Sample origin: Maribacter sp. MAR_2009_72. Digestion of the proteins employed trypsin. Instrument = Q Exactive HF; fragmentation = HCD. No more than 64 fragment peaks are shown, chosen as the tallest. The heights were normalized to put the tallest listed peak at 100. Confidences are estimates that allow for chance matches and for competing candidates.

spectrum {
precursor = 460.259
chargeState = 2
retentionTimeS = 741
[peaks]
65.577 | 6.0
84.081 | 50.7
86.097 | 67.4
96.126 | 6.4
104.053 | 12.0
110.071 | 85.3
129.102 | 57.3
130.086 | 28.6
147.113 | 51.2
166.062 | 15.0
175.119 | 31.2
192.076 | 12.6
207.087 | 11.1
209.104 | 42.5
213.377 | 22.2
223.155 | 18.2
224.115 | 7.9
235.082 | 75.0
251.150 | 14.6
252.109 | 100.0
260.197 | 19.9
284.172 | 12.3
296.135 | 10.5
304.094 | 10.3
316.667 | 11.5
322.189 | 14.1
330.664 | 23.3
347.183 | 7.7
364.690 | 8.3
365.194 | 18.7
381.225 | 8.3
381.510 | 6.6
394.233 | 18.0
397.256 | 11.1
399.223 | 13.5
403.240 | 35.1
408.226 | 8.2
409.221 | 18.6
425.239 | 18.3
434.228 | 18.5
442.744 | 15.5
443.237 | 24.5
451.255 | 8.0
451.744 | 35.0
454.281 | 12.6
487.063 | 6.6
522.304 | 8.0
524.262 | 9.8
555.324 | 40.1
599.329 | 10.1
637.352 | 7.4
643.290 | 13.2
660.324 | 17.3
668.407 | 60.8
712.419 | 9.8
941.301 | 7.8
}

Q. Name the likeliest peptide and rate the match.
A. NHLTGHLK - very strong

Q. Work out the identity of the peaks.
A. imm. K-NH3 at 84.081; imm. L/I at 86.097; imm. H at 110.071; y1-H2O at 129.102; y1-NH3 at 130.086; y1 at 147.113; int. HL-CO at 223.155; a2 at 224.115; b2-NH3 at 235.082; int. HL at 251.150; b2 at 252.109; y2 at 260.197; int. TGH at 296.135; b6++ at 330.664; b3-H2O at 347.183; b3 at 365.194; y7-H2O++ at 394.233; y3 at 397.256; y7++ at 403.240; int. HLTG at 409.221; parent-H2O++ at 451.255; parent-NH3++ at 451.744; y4 at 454.281; y5 at 555.324; b6-NH3 at 643.290; b6 at 660.324; y6 at 668.407